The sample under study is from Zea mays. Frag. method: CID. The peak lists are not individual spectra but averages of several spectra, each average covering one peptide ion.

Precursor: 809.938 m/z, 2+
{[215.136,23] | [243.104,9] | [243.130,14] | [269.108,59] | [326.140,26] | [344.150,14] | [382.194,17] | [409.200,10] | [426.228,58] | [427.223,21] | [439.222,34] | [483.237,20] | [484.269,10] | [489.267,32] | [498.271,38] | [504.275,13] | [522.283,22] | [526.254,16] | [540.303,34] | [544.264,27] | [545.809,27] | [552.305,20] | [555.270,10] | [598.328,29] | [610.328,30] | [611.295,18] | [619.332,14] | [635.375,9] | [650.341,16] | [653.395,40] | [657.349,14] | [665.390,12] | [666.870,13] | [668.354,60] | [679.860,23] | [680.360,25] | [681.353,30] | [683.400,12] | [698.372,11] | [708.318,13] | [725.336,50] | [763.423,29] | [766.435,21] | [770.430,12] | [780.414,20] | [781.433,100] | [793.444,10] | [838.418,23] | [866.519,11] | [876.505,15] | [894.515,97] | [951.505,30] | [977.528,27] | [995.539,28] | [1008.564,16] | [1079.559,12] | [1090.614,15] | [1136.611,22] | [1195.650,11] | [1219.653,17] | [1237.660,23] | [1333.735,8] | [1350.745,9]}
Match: EIPSLQLINQTLSY
Confidence: 99%
Molecular formula: C73H119N17O24; Calculated mass: 1617.8614 Da; Explained intensity: 57%; Cleavages seen: 9 of 13
Matched peaks:
781.433 b7
894.515 b8
668.354 b6
269.108 y2
426.228 internal PSLQ
725.336 y6
540.303 b5
951.505 y8
763.423 b7-H2O
326.140 internal NQT-H2O
838.418 y7
215.136 a2
1237.660 b11
522.283 b5-H2O
1136.611 b10
483.237 y4
611.295 y5
382.194 y3
1219.653 b11-H2O
650.341 b6-H2O
1008.564 b9
876.505 b8-H2O
344.150 internal NQT
243.130 b2
708.318 y6-NH3
1079.559 y9
866.519 a8
409.200 b4-H2O
243.104 internal NQ
1350.745 b12
1333.735 b12-NH3